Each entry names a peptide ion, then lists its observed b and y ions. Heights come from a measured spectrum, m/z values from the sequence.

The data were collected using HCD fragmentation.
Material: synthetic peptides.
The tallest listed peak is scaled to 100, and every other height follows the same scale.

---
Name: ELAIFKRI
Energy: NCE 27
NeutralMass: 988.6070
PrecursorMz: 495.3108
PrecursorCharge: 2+
x: [132.102,243.134,282.187,288.203,314.171,338.729,374.247,416.298,427.255,429.763,430.789,563.366,676.450,747.488,858.520,860.572]
abundance: [1,35,3,8,30,13,60,22,3,44,24,100,55,96,3,2]
assignment: ["y1","b2","y4^2+","y2","b3","y5^2+","y6^2+","y3","b4","b7^2+","y7^2+","y4","y5","y6","b7","y7"]

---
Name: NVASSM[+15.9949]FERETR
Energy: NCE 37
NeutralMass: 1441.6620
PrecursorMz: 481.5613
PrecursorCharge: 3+
x: [175.119,214.119,276.167,281.159,285.156,405.209,419.214,492.732,536.248,579.764,615.283]
abundance: [47,31,100,25,6,12,16,3,9,28,53]
assignment: ["y1","b2","y2","y4^2+","b3","y3","y6^2+","y7^2+","y8^2+","y9^2+","y10^2+"]

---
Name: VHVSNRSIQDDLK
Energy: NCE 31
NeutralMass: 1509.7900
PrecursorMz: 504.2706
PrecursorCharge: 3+
x: [147.113,237.135,260.197,336.203,375.224,447.251,490.251,511.281,544.788,568.794,588.304,618.309,626.307,637.839,682.849,706.368,731.393,818.425,893.495,1251.608]
abundance: [26,70,59,14,7,1,2,3,2,4,32,4,31,100,1,10,1,1,1,1]
assignment: ["y1","b2","y2","b3","y3","b8^2+","y4","b9^2+","y9^2+","b10^2+","y10^2+","y5","b11^2+","y11^2+","b12^2+","y12^2+","y6","y7","b8","b11"]

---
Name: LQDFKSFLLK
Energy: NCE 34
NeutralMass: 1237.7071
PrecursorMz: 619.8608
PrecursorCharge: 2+
x: [147.113,242.150,260.197,357.177,368.242,373.281,441.776,499.289,520.349,563.319,607.381,719.372,735.476,866.441,882.545,979.525,997.572,1125.630]
abundance: [52,28,37,19,2,12,8,11,12,17,34,2,24,11,35,29,100,12]
assignment: ["y1","b2","y2","b3","y6^2+","y3","y7^2+","y8^2+","y4","y9^2+","y5","b6","y6","b7","y7","b8","y8","y9"]

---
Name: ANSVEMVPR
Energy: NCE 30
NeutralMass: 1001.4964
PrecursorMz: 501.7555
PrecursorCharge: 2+
x: [175.119,186.087,272.172,273.119,365.699,371.240,372.188,501.230,631.323,730.392,817.424,931.467]
abundance: [25,33,30,20,2,15,2,10,100,26,45,2]
assignment: ["y1","b2","y2","b3","y6^2+","y3","b4","b5","y5","y6","y7","y8"]

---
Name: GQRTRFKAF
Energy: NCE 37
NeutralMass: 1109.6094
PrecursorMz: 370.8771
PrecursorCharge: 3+
x: [166.086,186.087,237.123,300.172,342.188,373.706,437.754,443.236,746.406]
abundance: [100,17,7,42,13,10,60,10,11]
assignment: ["y1","b2","y2","b5^2+","b3","b6^2+","b7^2+","b4","b6"]

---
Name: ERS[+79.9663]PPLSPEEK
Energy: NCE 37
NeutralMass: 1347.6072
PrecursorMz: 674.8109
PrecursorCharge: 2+
x: [147.113,276.155,286.151,405.198,453.149,502.251,589.283,702.367,760.339,799.420,847.371,896.472,944.424,1073.466]
abundance: [52,65,32,11,51,100,43,5,10,21,9,96,3,9]
assignment: ["y1","y2","b2","y3","b3","y4","y5","y6","b6","y7","b7","y8","b8","b9"]

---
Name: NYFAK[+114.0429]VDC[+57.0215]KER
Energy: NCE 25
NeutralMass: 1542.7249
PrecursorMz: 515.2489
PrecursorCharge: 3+
x: [175.119,278.114,296.647,354.161,403.695,425.182,524.764,560.282,592.287,633.817,707.314,715.348,806.383]
abundance: [1,8,5,1,2,4,9,29,3,100,4,12,4]
assignment: ["y1","b2","y4^2+","y5^2+","y6^2+","b3","y7^2+","y8^2+","y4","y9^2+","y5","y10^2+","y6"]

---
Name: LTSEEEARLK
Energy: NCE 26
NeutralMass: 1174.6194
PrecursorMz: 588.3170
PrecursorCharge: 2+
x: [215.139,260.197,373.214,416.298,431.214,437.735,458.722,481.251,487.335,515.264,531.775,560.256,616.378,689.299,745.420,874.463,916.437,961.495,1029.521,1062.543]
abundance: [50,8,2,7,6,4,5,100,17,2,81,4,21,2,28,13,7,70,9,11]
assignment: ["b2","y2","y6^2+","y3","b4","y7^2+","b8^2+","y8^2+","y4","b9^2+","y9^2+","b5","y5","b6","y6","y7","b8","y8","b9","y9"]

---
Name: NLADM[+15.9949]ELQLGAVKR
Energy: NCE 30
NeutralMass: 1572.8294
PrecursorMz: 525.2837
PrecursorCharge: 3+
x: [175.119,228.134,265.674,299.171,303.214,322.216,386.245,402.282,414.198,442.787,473.319,507.309,530.341,580.826,638.340,643.425,673.858,690.276,730.401,771.484,803.360,884.568,1013.610]
abundance: [14,37,4,9,7,4,2,7,1,7,6,8,50,21,39,34,100,5,4,28,2,11,7]
assignment: ["y1","b2","y5^2+","b3","y2","y6^2+","y7^2+","y3","b4","y8^2+","y4","y9^2+","y5","y10^2+","y11^2+","y6","y12^2+","b6","y13^2+","y7","b7","y8","y9"]

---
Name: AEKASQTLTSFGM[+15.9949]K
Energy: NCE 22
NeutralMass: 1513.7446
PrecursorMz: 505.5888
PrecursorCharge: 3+
x: [147.113,201.087,293.139,308.158,343.663,351.170,358.682,400.205,415.224,450.728,465.748,487.251,498.238,585.270,593.792,615.310,657.840,686.318,716.357,722.361,799.402,829.441,900.450,930.489]
abundance: [2,7,3,5,14,8,17,7,10,2,14,4,17,37,2,10,17,100,39,3,11,7,5,1]
assignment: ["y1","b2","y5^2+","b6^2+","y6^2+","y3","b7^2+","y7^2+","b8^2+","y8^2+","b9^2+","b5","y4","y5","y11^2+","b6","y12^2+","y6","b7","y13^2+","y7","b8","y8","b9"]

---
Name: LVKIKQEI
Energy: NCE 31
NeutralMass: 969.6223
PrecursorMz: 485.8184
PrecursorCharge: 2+
x: [132.102,213.160,261.145,341.255,355.750,379.742,389.203,420.271,429.276,454.339,517.298,630.382,710.492,758.477,839.535,857.545]
abundance: [14,24,2,5,2,45,9,10,27,10,33,33,5,100,6,20]
assignment: ["y1","b2","y2","b3","b6^2+","y6^2+","y3","b7^2+","y7^2+","b4","y4","y5","b6","y6","b7","y7"]